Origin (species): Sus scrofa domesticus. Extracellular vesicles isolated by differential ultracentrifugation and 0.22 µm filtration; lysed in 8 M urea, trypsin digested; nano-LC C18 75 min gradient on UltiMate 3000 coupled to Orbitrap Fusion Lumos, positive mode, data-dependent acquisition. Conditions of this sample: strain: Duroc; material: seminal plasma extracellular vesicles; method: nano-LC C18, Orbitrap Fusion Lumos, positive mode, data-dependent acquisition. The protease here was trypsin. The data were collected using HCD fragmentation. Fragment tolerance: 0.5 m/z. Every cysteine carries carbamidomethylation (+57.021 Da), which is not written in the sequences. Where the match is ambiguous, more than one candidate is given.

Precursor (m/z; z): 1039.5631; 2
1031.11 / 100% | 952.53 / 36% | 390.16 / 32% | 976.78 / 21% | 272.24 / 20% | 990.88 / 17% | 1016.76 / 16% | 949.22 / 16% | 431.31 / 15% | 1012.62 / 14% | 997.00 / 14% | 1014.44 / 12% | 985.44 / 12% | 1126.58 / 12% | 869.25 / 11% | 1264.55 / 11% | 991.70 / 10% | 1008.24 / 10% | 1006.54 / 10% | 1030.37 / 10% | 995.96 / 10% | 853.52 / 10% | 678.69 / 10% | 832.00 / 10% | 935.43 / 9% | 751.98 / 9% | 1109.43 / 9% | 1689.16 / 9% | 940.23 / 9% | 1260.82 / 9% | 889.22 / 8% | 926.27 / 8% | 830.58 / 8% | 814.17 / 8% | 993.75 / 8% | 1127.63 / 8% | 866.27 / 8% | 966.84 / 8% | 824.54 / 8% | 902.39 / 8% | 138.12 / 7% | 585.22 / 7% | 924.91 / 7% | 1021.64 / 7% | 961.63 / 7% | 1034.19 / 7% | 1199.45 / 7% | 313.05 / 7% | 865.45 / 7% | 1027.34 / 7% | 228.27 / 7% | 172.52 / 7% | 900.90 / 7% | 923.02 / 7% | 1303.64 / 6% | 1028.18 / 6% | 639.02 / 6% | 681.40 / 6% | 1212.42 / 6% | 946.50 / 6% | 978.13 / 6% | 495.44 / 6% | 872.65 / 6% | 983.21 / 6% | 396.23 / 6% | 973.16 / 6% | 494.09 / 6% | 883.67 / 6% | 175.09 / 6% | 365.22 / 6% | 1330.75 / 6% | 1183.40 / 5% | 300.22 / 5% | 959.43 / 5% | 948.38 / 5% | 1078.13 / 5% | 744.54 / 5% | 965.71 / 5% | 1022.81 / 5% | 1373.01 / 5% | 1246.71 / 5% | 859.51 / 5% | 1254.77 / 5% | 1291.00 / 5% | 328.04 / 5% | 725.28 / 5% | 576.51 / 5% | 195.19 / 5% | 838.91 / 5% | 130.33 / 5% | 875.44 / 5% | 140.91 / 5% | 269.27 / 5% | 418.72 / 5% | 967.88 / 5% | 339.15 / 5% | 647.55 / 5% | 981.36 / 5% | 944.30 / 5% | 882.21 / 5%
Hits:
1. RQAQQIVQPQSPLVDSQR (probable)
Mods: none
Formula: C87H148N30O29
Calculated monoisotopic mass: 2077.1028 Da
Precursor mass error: +4.2 ppm
Bond coverage: 6 of 17
Order not fixed by the main ion series: Q2-V7, P9-S11, P12-D15, S16-Q17
Assigned peaks: y1 = 175.09; y3 = 390.16; y7 = 814.17; y10 = 1126.58; y11 = 1254.77; y17++ = 961.63; b7 = 824.54; b8 = 952.53; b11 = 1264.55; y9-NH3 = 1012.62; y10-NH3 = 1109.43; b3-NH3 = 339.15; b8-NH3 = 935.43; b11-H2O = 1246.71; a3 = 328.04; a9 = 1021.64; parent-H2O++ = 1030.37; y10 isotope = 1127.63